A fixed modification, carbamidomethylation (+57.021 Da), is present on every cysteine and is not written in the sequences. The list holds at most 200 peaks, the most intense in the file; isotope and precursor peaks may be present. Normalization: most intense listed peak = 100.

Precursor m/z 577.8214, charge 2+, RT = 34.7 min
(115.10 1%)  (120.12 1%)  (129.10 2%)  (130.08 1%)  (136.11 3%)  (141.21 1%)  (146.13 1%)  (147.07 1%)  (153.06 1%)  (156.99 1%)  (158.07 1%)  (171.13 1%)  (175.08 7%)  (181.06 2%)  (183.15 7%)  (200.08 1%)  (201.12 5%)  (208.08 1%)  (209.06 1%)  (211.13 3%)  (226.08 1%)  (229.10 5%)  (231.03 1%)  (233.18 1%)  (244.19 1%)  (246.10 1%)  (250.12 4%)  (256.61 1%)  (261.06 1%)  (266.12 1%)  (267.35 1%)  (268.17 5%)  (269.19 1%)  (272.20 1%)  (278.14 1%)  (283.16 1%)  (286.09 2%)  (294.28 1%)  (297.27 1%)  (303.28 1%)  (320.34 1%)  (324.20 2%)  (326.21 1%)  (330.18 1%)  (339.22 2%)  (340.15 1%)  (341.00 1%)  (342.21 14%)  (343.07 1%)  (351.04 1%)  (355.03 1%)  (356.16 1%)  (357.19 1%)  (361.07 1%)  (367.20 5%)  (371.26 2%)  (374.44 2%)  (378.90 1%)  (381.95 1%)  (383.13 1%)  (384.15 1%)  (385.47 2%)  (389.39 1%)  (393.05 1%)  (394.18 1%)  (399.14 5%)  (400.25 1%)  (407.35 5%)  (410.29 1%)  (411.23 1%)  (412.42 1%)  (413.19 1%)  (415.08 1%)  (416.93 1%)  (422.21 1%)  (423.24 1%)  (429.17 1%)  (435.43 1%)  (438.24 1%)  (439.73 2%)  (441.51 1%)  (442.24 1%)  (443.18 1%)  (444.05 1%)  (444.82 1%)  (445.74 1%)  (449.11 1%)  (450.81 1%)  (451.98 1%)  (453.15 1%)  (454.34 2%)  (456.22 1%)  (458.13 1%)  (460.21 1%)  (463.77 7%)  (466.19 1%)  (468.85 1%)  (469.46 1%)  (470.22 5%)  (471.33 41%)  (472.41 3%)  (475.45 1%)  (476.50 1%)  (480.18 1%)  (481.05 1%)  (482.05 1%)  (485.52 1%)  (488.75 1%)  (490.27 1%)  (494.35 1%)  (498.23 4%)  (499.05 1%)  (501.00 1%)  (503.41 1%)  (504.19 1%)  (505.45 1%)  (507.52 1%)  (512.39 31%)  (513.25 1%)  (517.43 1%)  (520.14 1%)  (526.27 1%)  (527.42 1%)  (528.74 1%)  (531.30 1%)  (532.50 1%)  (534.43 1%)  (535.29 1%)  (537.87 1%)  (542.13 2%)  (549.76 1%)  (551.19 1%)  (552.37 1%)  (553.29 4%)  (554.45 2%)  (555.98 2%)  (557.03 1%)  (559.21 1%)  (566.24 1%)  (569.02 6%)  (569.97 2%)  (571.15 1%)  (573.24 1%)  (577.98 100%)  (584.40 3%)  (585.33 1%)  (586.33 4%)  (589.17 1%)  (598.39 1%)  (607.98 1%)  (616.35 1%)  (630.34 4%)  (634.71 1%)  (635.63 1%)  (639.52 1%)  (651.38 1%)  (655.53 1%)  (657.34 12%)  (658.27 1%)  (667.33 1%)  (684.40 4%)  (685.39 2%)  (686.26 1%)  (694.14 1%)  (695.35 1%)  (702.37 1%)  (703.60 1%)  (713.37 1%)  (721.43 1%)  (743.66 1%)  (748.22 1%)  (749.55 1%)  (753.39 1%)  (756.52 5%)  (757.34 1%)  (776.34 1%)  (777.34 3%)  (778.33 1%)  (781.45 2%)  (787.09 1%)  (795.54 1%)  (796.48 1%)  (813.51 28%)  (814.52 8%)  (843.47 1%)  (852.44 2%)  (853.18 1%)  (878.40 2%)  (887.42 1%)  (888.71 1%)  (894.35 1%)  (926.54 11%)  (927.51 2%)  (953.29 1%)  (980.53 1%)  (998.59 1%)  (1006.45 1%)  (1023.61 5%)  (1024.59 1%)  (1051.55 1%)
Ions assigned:
175.08: y(1)
303.28: y(2)
471.33: y(4)
586.33: y(5)
657.34: y(6)
756.52: y(7)
813.51: y(8)
407.35: y(8) 2+
926.54: y(9)
463.77: y(9) 2+
1023.61: y(10)
512.39: y(10) 2+
229.10: b(2)
342.21: b(3)
399.14: b(4)
498.23: b(5)
684.40: b(7)
781.45: b(8)
852.44: b(9)
980.53: b(10)
357.19: y(3)-NH3
796.48: y(8)-NH3
211.13: b(2)-H2O
324.20: b(3)-H2O
201.12: a(2)
371.26: a(4)
569.02: p-H2O 2+
400.25: b(4) M+1
472.41: y(4) M+1
499.05: b(5) M+1
658.27: y(6) M+1
685.39: b(7) M+1
757.34: y(7) M+1
814.52: y(8) M+1
927.51: y(9) M+1
1024.59: y(10) M+1
Possible sequences:
1) MPIGVADPAKR (secure, 99%)

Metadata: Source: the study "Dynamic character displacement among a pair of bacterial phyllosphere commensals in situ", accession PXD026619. The study covers Rhizobium sp. Leaf68 and Sphingomonas sp. Leaf257. Proteins were digested with trypsin. Instrument: Orbitrap Fusion; fragmentation: HCD. Low-resolution MS/MS; allow 0.5 m/z on fragment masses.